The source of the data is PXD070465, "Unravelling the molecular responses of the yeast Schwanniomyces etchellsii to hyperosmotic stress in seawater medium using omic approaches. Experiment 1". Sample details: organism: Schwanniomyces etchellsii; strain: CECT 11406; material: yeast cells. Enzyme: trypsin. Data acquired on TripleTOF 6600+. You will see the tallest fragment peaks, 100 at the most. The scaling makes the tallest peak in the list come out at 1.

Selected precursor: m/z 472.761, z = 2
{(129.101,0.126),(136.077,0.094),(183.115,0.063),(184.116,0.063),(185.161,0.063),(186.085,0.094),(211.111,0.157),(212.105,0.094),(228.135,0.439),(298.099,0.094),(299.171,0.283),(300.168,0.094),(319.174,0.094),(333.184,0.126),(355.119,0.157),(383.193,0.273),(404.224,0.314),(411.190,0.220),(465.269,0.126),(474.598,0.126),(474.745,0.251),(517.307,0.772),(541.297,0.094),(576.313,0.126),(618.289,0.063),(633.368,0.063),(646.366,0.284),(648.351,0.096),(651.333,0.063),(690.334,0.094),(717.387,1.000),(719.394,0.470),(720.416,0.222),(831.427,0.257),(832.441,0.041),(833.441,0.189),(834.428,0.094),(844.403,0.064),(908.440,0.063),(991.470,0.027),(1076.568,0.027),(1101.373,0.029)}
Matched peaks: 186.085 = int(NA); 211.111 = b2-17; 228.135 = b2; 299.171 = b3; 333.184 = y3; 404.224 = y4; 411.190 = b4-17; 517.307 = y5; 541.297 = b5; 717.387 = y7; 831.427 = y8
Putative IDs:
1) LNAELASAR (firm, 99%)
Formula: C39H69N13O14; Theoretical neutral mass: 943.5087 Da; Explained intensity: 50%; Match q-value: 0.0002; Order not shown by the fragments: S7-R9